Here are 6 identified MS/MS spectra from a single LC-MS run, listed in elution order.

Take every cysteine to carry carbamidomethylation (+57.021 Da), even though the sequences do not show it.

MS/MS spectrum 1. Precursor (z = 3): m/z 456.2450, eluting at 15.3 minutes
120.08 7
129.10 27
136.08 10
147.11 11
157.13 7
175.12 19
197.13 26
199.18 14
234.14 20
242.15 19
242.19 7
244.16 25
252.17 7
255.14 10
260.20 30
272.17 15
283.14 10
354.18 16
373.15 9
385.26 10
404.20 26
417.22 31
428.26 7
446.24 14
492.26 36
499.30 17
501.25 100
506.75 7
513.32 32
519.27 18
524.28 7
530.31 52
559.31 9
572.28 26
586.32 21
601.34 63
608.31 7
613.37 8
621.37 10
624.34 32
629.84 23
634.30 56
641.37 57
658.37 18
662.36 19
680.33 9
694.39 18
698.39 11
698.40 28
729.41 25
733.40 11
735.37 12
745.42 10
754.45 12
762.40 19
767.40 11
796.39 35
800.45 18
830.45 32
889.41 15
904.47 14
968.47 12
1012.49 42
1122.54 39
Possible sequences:
1) LLQSYKDLGDSK, secure
PTMs: none
Mass error: -0.6 ppm
Matched intensity: 22%
Bond coverage: 6 of 11
Observed mass: 1365.713 Da
Fragment matches:
129.10 y1-H2O
136.08 immonium Y
147.11 y1
199.18 a2
234.14 y2
506.75 y9(2+)
519.27 y5
634.30 y6
762.40 y7
830.45 b7-H2O
1012.49 y9
1122.54 y10-H2O

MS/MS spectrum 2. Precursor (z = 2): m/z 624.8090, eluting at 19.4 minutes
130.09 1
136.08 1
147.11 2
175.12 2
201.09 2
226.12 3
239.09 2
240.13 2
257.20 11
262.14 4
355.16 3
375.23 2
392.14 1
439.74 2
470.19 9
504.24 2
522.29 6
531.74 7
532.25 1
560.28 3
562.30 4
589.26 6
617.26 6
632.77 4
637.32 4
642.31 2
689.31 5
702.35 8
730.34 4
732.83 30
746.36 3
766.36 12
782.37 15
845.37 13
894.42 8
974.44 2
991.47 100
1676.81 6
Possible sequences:
1) (ac)-SKPQEDFLDK, secure
PTMs: acetylation on the N-terminus
Mass error: +0.1 ppm
Matched intensity: 58%
Bond coverage: 9 of 9
Species: Chlamydomonas reinhardtii
Observed mass: 1247.603 Da
Fragment matches:
130.09 y1-NH3
147.11 y1
226.12 PQ internal
240.13 b2-H2O
262.14 y2
355.16 b6-H2O(2+)
375.23 y3
392.14 EDF internal
470.19 PQED internal
522.29 y4
560.28 y9(2+)
617.26 PQEDF internal
637.32 y5
730.34 PQEDFL internal
766.36 y6
894.42 y7
974.44 y8-NH3
991.47 y8

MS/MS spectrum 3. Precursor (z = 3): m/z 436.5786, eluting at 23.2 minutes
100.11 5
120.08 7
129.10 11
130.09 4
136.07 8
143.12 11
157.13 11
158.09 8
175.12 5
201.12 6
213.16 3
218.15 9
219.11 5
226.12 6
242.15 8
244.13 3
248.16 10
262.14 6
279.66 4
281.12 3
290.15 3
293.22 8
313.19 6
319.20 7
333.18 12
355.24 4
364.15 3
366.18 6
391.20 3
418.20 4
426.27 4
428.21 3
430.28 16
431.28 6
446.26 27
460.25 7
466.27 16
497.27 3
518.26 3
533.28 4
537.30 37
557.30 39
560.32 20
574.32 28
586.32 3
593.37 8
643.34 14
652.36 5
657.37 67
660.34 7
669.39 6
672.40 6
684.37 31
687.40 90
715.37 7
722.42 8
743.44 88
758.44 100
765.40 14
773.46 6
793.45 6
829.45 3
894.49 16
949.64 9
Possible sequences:
1) GLDKTAEYLVAK, probable
PTMs: none
Mass error: +0.5 ppm
Matched intensity: 11%
Bond coverage: 5 of 11
Observed mass: 1306.714 Da
Fragment matches:
129.10 y1-H2O
130.09 y1-NH3
136.07 immonium Y
143.12 a2
201.12 y2-NH3
218.15 y2
497.27 b5-H2O
586.32 b6
593.37 y5
715.37 b7
722.42 y6
793.45 y7
894.49 y8

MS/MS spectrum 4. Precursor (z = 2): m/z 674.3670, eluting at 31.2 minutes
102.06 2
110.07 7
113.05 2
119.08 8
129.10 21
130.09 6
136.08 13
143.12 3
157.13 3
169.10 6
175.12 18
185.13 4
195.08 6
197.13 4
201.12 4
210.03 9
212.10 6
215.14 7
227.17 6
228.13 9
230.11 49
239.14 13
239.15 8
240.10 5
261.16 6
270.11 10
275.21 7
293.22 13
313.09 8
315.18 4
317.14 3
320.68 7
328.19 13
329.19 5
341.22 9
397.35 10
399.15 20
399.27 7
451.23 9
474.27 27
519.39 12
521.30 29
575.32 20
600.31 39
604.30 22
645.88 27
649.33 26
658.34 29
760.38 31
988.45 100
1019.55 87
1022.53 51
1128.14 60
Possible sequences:
1) TQVLEQQNFLK, probable
PTMs: none
Mass error: +0.0 ppm
Matched intensity: 22%
Bond coverage: 3 of 10
Observed mass: 1346.719 Da
Fragment matches:
102.06 immonium E
129.10 y1-H2O
130.09 y1-NH3
212.10 b2-H2O
230.11 b2
329.19 b3
521.30 y4
1019.55 y8

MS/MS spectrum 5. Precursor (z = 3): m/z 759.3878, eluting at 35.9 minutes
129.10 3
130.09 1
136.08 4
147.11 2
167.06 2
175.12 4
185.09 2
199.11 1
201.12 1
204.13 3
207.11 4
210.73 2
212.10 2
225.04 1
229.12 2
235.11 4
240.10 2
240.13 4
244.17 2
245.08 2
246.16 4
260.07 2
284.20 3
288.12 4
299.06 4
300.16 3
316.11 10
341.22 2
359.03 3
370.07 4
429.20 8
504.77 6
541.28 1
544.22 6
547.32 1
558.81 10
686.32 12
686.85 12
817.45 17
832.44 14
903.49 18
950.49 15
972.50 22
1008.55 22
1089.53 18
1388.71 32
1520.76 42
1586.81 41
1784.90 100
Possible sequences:
1) AYVSAPTPTPPADCQLYLRR, probable
PTMs: only the fixed ones
Mass error: -0.2 ppm
Matched intensity: 46%
Bond coverage: 6 of 19
Species: Chlamydomonas reinhardtii
Observed mass: 2275.142 Da
Fragment matches:
136.08 immonium Y
175.12 y1
199.11 PT internal
207.11 a2
235.11 b2
300.16 TPT internal
504.77 y7(2+)
1008.55 y7
1388.71 y11
1586.81 y13
1784.90 y15

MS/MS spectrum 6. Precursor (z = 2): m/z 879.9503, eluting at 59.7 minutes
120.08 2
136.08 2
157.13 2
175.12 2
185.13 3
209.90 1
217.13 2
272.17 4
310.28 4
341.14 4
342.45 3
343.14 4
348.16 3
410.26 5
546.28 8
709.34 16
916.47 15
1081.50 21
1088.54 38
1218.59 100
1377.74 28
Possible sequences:
1) AIELNPNNAIYWANR, probable
PTMs: none
Mass error: +0.6 ppm
Matched intensity: 50%
Bond coverage: 5 of 14
Species: Chlamydomonas reinhardtii
Observed mass: 1757.886 Da
Fragment matches:
136.08 immonium Y
157.13 a2
175.12 y1
185.13 b2
546.28 y4
709.34 y5
1218.59 y10

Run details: The sample analysed here came from Chlamydomonas reinhardtii. Sample details: material: cells, membrane-enriched pellet; treatment: control (UV-B blocked); time: 16 h; medium: High Salt Medium. The digest was prepared with trypsin. Data were collected on Q Exactive HF.